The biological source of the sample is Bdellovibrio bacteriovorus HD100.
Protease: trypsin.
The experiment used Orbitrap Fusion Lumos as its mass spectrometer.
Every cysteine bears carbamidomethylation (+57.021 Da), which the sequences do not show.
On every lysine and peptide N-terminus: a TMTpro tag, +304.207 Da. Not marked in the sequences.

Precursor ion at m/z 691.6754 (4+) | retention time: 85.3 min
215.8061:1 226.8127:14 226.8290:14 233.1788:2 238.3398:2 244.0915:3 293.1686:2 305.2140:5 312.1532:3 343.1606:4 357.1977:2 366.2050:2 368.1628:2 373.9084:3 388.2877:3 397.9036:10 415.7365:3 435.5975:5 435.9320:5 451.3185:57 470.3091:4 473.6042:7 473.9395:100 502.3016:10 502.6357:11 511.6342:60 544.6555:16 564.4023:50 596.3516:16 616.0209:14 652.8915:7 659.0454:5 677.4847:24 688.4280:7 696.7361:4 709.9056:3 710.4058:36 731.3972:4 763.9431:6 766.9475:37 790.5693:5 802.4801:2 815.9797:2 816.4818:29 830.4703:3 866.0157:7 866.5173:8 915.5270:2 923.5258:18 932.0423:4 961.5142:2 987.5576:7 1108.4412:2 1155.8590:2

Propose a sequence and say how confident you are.
TKTHDIDLVVDQLILK
ID confidence: almost certain
Alternative assignments: none

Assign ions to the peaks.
{"y1+ +K": 451.3185, "y2+ +L": 564.4023, "y3+ +I": 677.4847, "y4+ +L": 790.5693, "b3++ +TKT": 470.3091, "b5++ +HD": 596.3516, "b5+++": 397.9036, "b6++ +I": 652.8915, "b6+++": 435.5975, "b7++ +D": 710.4058, "b7+++": 473.9395, "b8++ +L": 766.9475, "b8+++": 511.6342, "b9++ +V": 816.4818, "b9+++": 544.6555, "b10++ +V": 866.0157, "b11++ +D": 923.5258, "b11+++": 616.0209, "b12++ +Q": 987.5576, "DQ internal": 244.0915, "VDQ internal": 343.1606, "tag ion": 305.2140, "b6+++ isotope": 435.9320, "b10++ isotope": 866.5173}

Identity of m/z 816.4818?
The ion b9++ accounts for m/z 816.4818: the first 9 residues (TKTHDIDLV), charge 2+.

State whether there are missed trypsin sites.
n = 1; after K2.

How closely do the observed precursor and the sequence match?
Error in ppm: -0.1 (calculated m/z 691.6755).

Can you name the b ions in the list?
b3, b5, b6, b7, b8, b9, b10, b11 and b12.